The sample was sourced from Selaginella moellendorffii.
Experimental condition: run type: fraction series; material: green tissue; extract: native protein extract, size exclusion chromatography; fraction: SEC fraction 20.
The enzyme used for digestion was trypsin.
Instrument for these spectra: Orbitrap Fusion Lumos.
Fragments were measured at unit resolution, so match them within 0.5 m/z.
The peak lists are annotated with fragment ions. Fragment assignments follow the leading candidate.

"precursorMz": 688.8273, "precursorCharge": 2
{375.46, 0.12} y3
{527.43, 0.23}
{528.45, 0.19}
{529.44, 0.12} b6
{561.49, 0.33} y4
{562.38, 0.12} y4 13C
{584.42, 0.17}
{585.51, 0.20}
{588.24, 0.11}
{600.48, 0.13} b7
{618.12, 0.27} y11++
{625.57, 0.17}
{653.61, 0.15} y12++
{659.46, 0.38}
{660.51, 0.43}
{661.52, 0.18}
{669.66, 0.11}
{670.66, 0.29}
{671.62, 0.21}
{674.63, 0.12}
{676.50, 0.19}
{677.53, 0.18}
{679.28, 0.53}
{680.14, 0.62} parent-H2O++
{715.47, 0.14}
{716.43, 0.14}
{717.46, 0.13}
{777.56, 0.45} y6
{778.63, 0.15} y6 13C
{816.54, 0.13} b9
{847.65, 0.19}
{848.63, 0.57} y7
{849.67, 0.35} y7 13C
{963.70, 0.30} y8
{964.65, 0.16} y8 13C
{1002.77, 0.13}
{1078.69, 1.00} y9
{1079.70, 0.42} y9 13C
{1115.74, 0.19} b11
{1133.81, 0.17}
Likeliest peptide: AAGVDDASEWLSR, confident, 99%
Mods: none
Formula: C58H89N17O22
Calculated mass: 1375.6368 Da
Mass error: +2.4 ppm
Backbone bonds with an ion: 9 of 12
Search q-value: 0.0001